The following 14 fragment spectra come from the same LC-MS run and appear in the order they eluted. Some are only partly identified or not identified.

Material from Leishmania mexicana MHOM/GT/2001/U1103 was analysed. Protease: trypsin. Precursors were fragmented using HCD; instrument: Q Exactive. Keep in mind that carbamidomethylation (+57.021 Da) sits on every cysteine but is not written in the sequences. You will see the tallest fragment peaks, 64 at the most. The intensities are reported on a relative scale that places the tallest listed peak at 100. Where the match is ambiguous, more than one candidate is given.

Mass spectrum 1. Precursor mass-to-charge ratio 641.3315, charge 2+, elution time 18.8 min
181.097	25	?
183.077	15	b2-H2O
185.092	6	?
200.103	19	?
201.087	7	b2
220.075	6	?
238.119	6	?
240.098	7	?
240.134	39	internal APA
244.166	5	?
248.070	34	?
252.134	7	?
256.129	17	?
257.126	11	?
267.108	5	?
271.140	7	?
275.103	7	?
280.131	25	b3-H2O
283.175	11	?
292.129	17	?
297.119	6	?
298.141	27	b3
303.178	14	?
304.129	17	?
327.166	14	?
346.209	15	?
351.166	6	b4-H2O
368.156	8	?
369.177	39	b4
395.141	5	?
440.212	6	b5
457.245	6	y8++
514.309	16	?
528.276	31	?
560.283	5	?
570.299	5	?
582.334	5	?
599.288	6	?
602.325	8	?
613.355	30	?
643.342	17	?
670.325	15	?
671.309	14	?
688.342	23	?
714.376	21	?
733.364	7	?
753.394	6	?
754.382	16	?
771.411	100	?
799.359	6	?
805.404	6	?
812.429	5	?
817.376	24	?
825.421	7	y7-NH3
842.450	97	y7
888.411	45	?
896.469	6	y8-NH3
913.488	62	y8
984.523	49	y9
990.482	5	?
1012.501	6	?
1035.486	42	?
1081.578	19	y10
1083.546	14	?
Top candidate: EAPAADVPRAER
Confidence: 55%
Other contenders: n/a

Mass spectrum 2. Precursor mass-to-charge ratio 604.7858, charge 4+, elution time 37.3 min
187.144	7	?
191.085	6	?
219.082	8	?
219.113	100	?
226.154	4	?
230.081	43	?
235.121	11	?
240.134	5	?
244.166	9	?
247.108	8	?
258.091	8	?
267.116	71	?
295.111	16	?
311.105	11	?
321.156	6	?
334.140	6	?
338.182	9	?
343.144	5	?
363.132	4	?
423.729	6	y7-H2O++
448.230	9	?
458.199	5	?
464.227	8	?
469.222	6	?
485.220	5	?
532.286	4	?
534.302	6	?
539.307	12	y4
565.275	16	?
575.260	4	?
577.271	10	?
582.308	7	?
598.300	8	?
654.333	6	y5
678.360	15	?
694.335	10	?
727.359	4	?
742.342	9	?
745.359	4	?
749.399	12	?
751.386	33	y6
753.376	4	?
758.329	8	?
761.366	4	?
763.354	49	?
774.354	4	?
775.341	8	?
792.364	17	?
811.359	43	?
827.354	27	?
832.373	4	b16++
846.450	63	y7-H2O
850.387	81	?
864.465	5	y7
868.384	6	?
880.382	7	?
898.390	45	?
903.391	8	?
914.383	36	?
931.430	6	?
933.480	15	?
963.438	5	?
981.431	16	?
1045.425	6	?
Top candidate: AAGM[Oxidation]EDGQDPHTPVQLPDNLHR via the M+2 peak
Confidence: 60%
Other contenders: n/a

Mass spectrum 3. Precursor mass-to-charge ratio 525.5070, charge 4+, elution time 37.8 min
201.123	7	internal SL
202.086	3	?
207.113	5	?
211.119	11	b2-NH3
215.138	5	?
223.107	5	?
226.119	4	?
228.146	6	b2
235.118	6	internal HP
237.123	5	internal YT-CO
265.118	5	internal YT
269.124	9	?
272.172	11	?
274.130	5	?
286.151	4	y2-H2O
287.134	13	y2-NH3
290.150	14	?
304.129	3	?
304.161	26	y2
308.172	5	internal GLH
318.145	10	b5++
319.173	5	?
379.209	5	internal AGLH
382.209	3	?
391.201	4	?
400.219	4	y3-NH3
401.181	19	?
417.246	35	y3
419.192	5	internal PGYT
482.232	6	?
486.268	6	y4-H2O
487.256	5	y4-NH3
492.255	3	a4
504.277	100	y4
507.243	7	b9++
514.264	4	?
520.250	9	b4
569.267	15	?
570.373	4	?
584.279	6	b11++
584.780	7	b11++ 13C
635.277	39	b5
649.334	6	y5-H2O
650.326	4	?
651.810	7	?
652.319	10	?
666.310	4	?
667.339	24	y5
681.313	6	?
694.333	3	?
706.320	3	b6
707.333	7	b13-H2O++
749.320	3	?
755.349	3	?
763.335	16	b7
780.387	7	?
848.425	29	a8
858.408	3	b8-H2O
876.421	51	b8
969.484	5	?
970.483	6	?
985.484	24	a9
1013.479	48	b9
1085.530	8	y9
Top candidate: ARYEDAGLHPGYTYSLER via the M+1 peak
Confidence: 99%
Other contenders: n/a

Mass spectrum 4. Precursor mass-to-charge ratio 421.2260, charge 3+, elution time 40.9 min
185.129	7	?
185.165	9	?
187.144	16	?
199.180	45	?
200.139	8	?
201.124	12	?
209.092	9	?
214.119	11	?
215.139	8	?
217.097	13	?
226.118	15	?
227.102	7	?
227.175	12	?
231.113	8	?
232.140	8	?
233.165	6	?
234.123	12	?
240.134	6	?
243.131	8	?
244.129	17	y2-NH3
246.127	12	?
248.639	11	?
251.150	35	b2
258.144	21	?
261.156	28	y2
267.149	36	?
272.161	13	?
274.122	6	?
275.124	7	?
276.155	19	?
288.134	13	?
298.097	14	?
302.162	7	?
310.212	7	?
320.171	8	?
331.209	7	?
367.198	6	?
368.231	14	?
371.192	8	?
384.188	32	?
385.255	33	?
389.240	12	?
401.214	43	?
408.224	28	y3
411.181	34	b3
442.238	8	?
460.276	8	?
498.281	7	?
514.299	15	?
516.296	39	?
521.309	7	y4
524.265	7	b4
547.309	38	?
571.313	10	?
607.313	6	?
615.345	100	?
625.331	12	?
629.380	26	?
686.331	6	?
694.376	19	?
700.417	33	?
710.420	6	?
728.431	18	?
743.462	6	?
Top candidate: IHCLNTLFNK via the M+2 peak
Confidence: 90%
Other contenders: n/a
Protein: Probable eukaryotic initiation factor 4A (LMXM_34_0370, E9B5S5)
Species: Leishmania mexicana

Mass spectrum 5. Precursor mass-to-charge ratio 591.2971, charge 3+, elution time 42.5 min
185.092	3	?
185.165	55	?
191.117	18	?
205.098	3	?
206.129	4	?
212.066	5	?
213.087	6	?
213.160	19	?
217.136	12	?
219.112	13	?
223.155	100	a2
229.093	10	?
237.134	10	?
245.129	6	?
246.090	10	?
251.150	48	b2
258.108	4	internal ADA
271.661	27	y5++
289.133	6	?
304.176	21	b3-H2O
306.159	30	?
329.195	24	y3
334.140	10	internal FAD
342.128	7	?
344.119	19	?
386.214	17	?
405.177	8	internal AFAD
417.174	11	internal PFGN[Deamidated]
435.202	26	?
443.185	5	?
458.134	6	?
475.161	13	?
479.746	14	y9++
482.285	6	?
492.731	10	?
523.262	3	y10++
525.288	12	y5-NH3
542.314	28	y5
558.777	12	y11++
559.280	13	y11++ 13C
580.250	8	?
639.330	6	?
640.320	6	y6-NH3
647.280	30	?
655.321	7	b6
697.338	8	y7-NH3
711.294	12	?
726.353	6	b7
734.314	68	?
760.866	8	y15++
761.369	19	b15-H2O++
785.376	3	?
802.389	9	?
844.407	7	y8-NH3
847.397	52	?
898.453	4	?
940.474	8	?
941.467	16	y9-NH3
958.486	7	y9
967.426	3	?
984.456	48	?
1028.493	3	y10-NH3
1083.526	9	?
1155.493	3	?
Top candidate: HIAFADASPFGN[Deamidated]GRPGR via the M+1 peak
Confidence: 55%
Other contenders: n/a

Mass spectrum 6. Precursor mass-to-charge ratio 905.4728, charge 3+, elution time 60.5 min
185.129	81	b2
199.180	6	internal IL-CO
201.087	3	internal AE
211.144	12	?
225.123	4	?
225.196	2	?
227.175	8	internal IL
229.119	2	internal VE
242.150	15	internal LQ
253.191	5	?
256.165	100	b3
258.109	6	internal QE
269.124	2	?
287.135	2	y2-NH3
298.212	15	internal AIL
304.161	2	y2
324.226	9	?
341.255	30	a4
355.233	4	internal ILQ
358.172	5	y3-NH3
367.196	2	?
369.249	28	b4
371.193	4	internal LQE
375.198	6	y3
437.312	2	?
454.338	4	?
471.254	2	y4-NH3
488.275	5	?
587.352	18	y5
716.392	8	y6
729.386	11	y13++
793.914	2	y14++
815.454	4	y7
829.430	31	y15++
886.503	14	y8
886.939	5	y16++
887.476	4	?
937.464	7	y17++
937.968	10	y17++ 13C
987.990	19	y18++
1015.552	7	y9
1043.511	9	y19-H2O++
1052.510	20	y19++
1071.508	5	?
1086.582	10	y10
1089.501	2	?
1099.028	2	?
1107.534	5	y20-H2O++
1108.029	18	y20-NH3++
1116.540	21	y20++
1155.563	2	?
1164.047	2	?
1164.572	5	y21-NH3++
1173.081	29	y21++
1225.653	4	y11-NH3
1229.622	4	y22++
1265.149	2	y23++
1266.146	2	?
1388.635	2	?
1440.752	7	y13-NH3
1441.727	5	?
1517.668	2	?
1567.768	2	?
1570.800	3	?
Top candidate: LAAILQETTDAESQRAEAVEVLAER via the M+1 peak
Confidence: 99%
Other contenders: n/a
Protein: Uncharacterized protein (LMXM_27_1220, E9AZ25)
Species: Leishmania mexicana

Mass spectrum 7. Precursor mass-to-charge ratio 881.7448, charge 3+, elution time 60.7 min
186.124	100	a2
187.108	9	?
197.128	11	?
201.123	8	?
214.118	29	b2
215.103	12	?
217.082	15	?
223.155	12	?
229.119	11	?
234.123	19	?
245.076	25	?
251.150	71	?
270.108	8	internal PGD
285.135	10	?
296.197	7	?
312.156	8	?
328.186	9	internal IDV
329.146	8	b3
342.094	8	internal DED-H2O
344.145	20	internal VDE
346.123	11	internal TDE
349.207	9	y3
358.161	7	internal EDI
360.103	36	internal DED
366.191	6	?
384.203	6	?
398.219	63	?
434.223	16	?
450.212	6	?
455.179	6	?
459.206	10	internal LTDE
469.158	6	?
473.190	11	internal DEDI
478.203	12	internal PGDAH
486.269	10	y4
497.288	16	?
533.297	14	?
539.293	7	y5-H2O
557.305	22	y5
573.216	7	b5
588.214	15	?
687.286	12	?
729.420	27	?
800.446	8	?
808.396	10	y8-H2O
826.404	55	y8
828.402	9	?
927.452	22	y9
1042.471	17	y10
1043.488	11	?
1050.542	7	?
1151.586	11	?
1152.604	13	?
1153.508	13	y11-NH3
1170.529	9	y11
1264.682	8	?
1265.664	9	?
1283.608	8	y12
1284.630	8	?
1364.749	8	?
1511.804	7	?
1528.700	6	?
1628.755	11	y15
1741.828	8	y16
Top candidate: NVDEDIDVLTDELQDTPGDAHTTK via the M+2 peak
Confidence: 99%
Other contenders: n/a
Protein: Leucine rich repeat protein (LMXM_28_1990, E9B018)
Species: Leishmania mexicana

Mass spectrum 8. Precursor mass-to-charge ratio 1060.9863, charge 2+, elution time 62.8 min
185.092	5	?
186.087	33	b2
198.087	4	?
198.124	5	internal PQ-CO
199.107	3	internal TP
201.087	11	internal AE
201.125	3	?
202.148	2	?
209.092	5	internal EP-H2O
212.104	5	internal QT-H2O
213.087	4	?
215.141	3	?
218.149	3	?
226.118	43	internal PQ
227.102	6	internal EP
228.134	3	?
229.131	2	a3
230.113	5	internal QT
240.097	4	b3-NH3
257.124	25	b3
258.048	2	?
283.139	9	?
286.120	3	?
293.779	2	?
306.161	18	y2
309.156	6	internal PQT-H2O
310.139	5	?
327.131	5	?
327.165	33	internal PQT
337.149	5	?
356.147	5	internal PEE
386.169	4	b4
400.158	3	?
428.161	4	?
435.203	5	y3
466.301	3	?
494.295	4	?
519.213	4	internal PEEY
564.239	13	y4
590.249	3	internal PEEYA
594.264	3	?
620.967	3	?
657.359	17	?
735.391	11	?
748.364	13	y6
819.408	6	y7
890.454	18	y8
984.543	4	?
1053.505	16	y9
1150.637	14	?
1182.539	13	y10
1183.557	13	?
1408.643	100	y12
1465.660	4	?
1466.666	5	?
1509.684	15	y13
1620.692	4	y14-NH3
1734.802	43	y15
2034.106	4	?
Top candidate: NAAEPQTPEEYAAAIEEMR via the M+1 peak
Confidence: 99%
Other contenders: n/a
Protein: Uncharacterized protein (LMXM_22_0730, E9AVQ7)
Species: Leishmania mexicana

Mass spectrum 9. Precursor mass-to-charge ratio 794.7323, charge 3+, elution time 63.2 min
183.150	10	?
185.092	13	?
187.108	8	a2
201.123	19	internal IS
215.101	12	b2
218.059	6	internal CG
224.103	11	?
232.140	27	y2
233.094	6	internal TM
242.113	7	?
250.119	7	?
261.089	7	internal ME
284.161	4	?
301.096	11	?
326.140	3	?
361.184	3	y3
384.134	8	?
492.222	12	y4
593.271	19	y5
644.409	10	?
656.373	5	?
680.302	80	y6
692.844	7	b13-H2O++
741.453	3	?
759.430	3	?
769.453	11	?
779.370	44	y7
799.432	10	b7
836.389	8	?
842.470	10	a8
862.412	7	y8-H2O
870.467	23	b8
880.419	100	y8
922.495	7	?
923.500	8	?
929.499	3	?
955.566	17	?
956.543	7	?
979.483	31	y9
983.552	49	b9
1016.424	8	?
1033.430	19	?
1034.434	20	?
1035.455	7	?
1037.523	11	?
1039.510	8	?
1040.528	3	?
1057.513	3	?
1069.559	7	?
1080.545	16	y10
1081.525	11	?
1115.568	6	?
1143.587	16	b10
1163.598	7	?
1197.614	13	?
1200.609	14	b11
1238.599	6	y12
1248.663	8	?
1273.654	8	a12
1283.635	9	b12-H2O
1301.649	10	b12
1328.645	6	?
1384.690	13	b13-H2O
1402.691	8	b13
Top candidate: VDISLRDALCGTTVTVSTMEGR via the M+1 peak
Confidence: 99%
Other contenders: n/a
Protein: Heat shock protein-like protein (LMXM_31_1940, E9B2X2)
Species: Leishmania mexicana

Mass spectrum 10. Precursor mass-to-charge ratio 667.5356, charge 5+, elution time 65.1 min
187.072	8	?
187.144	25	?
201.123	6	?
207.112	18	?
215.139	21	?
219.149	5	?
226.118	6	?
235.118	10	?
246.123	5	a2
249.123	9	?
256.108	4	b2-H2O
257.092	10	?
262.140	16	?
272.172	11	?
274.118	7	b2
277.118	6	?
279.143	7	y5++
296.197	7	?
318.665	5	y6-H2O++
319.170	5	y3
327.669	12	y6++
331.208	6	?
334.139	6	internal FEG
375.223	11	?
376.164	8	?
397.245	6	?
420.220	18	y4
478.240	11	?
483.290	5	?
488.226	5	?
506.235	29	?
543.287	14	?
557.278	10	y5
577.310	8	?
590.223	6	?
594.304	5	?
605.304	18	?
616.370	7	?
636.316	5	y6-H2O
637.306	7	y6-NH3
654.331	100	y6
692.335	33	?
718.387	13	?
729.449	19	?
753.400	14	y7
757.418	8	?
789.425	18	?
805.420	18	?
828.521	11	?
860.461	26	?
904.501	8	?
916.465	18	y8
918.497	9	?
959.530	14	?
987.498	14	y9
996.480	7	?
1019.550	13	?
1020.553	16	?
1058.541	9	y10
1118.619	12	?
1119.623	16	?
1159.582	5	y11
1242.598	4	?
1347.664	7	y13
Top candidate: WSFEGLETSELALRDHISTTAAYVPHTSGR via the M+2 peak
Confidence: 90%
Other contenders: n/a
Protein: 40S ribosomal protein S5 (LMXM_11_0960, E9ANP0)
Species: Leishmania mexicana

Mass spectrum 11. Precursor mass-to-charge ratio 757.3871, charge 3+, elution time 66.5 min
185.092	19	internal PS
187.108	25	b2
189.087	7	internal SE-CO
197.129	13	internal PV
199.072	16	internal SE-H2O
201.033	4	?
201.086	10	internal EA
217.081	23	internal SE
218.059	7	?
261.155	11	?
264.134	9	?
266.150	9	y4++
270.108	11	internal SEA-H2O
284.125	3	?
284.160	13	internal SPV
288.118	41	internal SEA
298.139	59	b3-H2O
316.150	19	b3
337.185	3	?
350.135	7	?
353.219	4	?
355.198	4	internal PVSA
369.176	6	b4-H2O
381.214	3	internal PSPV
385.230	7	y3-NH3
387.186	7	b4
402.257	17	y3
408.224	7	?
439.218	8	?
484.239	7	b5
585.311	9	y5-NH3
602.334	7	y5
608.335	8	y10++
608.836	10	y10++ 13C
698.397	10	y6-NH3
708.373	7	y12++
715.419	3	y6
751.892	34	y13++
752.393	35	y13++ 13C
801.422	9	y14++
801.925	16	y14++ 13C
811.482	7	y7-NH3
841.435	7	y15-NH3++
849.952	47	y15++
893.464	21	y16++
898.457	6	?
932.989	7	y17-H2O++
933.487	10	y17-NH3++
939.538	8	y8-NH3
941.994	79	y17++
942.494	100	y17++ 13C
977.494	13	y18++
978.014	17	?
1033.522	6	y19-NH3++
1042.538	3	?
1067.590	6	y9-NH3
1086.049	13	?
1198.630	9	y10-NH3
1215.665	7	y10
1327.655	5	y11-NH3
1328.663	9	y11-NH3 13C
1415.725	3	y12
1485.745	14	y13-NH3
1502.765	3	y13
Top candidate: VSEAPSPVSAEMQQLLAEARR via the M+1 peak
Confidence: 90%
Other contenders: n/a
Protein: Soluble NSF attachment protein, SNAP family protein (LMXM_02_0310, E9AJJ4)
Species: Leishmania mexicana

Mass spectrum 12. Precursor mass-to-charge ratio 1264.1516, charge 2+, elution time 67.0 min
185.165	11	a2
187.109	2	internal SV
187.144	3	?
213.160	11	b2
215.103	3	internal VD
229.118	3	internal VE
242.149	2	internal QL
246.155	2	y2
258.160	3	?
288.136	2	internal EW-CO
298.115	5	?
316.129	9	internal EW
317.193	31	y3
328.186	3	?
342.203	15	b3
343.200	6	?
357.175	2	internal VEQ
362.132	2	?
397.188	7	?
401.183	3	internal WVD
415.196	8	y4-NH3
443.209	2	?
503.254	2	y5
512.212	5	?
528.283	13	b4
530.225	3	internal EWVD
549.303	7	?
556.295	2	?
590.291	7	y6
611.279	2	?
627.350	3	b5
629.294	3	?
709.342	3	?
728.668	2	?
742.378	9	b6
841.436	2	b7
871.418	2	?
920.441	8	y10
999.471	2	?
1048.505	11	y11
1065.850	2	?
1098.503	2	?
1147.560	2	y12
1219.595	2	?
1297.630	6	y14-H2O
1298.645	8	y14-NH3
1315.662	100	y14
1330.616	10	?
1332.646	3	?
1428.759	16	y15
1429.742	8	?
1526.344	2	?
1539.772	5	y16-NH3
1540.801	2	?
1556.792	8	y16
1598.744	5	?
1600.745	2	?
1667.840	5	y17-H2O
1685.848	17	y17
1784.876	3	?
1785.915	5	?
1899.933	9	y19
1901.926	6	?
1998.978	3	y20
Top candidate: LVEWVDVEQLPAVQSGSVSADAAR via the M+1 peak
Confidence: 99%
Other contenders: n/a
Protein: EF-hand domain-containing protein (LMXM_19_0340, E9ARY6)
Species: Leishmania mexicana

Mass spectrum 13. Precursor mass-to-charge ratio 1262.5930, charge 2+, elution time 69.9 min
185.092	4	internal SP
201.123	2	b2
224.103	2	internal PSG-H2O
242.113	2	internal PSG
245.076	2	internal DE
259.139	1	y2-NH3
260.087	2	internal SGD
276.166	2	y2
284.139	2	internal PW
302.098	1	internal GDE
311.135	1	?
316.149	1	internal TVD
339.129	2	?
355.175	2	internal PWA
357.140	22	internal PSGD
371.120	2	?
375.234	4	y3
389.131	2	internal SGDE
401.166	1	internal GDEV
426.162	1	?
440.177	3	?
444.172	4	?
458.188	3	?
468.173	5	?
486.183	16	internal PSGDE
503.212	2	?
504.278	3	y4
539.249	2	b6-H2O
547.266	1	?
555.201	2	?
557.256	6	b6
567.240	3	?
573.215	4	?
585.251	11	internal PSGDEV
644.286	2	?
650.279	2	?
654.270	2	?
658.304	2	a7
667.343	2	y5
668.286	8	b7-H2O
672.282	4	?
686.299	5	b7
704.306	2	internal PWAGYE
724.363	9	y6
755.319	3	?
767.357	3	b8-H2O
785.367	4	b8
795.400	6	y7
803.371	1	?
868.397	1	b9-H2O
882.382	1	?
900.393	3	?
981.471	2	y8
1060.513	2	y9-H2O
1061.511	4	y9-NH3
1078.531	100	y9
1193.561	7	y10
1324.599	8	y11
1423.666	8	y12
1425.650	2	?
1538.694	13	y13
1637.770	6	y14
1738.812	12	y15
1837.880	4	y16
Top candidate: ISPSGDEVTVDVMDPWAGYEVTR via the M+1 peak
Confidence: 99%
Other contenders: n/a
Protein: Uncharacterized protein (LMXM_31_3010, E9B384)
Species: Leishmania mexicana

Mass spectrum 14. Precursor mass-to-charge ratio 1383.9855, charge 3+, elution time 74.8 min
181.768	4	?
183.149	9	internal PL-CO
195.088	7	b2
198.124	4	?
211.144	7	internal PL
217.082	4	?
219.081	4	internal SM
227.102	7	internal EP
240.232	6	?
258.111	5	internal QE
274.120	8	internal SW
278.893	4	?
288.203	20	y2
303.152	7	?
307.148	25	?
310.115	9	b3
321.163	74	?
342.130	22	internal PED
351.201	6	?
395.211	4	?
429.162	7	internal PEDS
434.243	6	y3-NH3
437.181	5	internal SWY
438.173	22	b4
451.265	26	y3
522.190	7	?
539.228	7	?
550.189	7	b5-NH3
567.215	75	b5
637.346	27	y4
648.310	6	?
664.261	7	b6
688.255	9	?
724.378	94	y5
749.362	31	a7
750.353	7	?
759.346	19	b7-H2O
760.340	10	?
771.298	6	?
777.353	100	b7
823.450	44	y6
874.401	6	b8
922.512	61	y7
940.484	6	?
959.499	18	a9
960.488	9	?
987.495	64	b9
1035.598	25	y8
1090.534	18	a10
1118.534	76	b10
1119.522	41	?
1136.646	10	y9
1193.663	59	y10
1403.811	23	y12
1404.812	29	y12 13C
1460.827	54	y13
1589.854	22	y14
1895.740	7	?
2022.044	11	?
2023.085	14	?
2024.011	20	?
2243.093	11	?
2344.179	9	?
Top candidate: HGDQEPLPIMPEDSMQTGYGSCQEGPLGTIVVSWYLR via the M+2 peak
Confidence: 95%
Other contenders: n/a
Protein: C2 domain-containing protein (LMXM_14_1440, E9APZ2)
Species: Leishmania mexicana